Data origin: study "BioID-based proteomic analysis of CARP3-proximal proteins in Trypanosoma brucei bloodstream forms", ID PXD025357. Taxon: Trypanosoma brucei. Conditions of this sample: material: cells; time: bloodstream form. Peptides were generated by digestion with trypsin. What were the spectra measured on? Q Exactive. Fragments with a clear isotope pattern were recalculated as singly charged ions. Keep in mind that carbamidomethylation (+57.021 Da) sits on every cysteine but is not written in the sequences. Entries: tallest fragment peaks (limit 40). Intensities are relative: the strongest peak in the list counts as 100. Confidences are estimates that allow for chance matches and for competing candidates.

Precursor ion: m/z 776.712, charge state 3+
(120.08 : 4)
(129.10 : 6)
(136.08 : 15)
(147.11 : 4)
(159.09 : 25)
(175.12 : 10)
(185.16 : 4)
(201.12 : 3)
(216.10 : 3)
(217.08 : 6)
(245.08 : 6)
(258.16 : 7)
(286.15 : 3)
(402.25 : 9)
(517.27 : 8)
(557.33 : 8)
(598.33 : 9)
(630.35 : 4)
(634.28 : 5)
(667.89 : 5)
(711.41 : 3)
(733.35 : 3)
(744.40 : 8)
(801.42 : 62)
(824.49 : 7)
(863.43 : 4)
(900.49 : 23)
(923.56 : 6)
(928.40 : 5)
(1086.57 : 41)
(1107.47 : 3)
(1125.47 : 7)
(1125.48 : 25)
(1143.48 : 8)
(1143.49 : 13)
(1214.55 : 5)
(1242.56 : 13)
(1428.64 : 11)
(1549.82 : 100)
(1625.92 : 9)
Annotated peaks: [(175.12, "y(1) +R"), (402.25, "y(3) +VQ"), (517.27, "y(4) +D"), (630.35, "y(5) +L"), (744.40, "y(6) +N"), (801.42, "y(7) +G"), (900.49, "y(8) +V"), (1086.57, "y(9) +W"), (245.08, "b(2) +DE"), (928.40, "b(8)"), (1143.49, "b(10) +NT"), (1242.56, "b(11) +V"), (1428.64, "b(12) +W"), (286.15, "y(2)-NH3"), (1125.48, "b(10)-H2O"), (217.08, "a(2)"), (201.12, "TV internal"), (216.10, "TN internal"), (159.09, "Imm-W")]
First choice: DEEAREPTNTVWVGNLDVQR - almost certain, 99%
Modifications: none | Formula: C98H154N30O36 | Theoretical neutral mass: 2327.1142 Da | Share of listed intensity explained: 56% | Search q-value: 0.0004 | Protein's organism: Trypanosoma brucei | Precursor neutral mass: 2327.114 Da | Residues whose order the peaks leave open: D1-E2, E3-T8, N9-T10, V18-Q19